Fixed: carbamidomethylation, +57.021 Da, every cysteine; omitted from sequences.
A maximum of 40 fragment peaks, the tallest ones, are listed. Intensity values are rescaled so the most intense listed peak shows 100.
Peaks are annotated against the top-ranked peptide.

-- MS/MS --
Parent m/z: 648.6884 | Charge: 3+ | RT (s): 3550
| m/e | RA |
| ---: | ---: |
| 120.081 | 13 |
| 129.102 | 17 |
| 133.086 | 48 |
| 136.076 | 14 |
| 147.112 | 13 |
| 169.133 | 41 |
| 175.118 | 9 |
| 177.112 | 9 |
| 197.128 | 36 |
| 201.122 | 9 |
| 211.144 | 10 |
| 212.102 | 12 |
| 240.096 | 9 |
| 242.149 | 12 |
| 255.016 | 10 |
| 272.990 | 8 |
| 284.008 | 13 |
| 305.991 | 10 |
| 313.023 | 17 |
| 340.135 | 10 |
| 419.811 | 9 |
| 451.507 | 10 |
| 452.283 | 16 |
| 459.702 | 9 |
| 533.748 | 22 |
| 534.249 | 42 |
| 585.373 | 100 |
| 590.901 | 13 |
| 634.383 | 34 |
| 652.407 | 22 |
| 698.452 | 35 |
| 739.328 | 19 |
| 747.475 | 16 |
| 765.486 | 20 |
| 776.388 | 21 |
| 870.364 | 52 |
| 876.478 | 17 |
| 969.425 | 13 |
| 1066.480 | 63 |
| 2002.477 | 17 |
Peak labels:
* 147.11 = y1
* 739.33 = y6
* 870.36 = y7
* 969.43 = y8
* 1066.48 = y9
* 533.75 = y9^2+
* 211.14 = b2
* 452.28 = b4
* 652.41 = b6
* 765.49 = b7
* 129.10 = y1-H2O
* 201.12 = y2-NH3
* 634.38 = b6-H2O
* 747.48 = b7-H2O
* 136.08 = immonium Y
Candidates, best first:
#1 PILQSLLLPVMDQDYAK, probability 99%
Modified residues: none; Theoretical neutral mass: 1943.0438 Da; Cleavages seen: 9 of 16

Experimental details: The sample comes from Homo sapiens. Enzyme: trypsin. The peptide ions were fragmented by HCD.